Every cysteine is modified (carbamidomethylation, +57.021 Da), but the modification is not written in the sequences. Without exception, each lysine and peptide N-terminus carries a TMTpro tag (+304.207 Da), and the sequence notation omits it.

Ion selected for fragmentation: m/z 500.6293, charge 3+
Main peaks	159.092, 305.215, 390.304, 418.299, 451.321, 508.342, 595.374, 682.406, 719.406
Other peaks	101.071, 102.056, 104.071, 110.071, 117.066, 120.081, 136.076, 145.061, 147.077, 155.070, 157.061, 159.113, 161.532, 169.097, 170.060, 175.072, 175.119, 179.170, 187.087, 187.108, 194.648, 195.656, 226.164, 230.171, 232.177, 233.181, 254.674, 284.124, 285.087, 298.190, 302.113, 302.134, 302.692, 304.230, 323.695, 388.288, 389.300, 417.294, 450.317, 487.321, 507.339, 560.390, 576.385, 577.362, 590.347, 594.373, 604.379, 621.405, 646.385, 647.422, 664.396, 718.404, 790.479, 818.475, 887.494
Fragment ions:
117.066  int(SG-CO)
145.061  int(SG)
147.077  int(SS-CO)
157.061  int(SS-H2O)
159.092  imm W
159.113  int(VS-CO)
169.097  int(VS-H2O)
175.072  int(SS)
187.108  int(VS)
226.164  y1 2+
254.674  y2 2+
284.124  int(DVS-H2O)
298.190  y3 2+
302.113  int(WD)
302.134  int(DVS)
305.215  tag ion
390.304  a1
418.299  b1
451.321  y1
508.342  y2
576.385  a2
577.362  y3-H2O
595.374  y3
604.379  b2
664.396  y4-H2O
682.406  y4
719.406  b3
790.479  a4
818.475  b4
887.494  b5-H2O
Potential peptides:
  IWDVSSGK | 99%
Elemental formula: C56[13C]14H112N12[15N]4O19; Error: +1.3 ppm; Protein: WD repeat-containing protein 5 (WDR5, P61964); Residues: 113-120; Protein's organism: Homo sapiens; Observed mass: 1498.866 Da

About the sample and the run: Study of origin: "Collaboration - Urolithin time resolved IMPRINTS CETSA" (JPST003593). The sample is from Homo sapiens. The sample: strain: HEK293; material: cells; fraction: 18. The proteins underwent trypsin digestion. Acquisition details: instrument Q Exactive, fragmentation HCD.